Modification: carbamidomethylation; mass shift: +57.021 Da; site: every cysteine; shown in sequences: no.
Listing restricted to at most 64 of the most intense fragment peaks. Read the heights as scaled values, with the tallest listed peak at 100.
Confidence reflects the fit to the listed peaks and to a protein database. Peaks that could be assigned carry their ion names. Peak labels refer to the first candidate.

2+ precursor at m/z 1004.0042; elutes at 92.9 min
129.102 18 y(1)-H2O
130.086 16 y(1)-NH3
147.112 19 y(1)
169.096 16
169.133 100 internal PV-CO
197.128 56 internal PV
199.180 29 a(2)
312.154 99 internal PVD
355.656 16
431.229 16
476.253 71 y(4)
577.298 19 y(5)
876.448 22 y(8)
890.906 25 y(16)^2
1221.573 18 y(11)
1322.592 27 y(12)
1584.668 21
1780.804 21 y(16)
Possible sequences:
  ILPVDFTEDTGELTPTMK, fairly confident
Molecular formula: C89H143N19O31S
Monoisotopic mass: 2005.9918 Da
Precursor error: +1.0 ppm
Backbone bonds with an ion: 7 of 17
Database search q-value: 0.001

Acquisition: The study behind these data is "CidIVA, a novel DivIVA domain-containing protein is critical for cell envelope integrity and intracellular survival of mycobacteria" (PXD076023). Sample conditions: organism: Mycobacterium smegmatis; material: cell lysate immunoprecipitate; treatment: anti-FLAG pull-down; time: 12 h growth. Peptides were generated by digestion with trypsin. The peptide ions were fragmented by HCD; the mass spectrometer was orbitrap.